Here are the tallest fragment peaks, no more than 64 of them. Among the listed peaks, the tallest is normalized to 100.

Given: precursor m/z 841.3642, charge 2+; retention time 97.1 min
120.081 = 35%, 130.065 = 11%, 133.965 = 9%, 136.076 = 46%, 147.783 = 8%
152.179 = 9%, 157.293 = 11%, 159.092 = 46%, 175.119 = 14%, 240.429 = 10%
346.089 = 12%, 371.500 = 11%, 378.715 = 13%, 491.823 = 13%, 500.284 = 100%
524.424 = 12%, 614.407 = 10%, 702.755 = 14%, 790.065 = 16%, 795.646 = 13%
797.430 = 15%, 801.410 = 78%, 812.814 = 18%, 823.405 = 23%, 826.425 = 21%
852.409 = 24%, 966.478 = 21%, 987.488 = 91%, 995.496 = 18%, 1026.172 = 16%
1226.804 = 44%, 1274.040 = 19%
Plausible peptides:
#1 WDDDYWSVDPLDR 90%
PTMs: none
Monoisotopic mass: 1680.7056 Da
Backbone bonds with an ion: 4 of 12
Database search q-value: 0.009
Labelled peaks:
mz,ion
175.119,y1
500.284,y4
801.410,y7
987.488,y8
346.089,internal DDD
136.076,immonium Y
159.092,immonium W

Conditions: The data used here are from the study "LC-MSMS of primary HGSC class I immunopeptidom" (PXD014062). Sample organism: Homo sapiens. Experimental condition: material: ovarian tumor tissue; clinical group: high-grade serous ovarian carcinoma; extract: MHC class I immunoprecipitated peptides (W6/32). Keep in mind that nobody digested this sample with a protease before measuring it. The instrument was Q Exactive HF.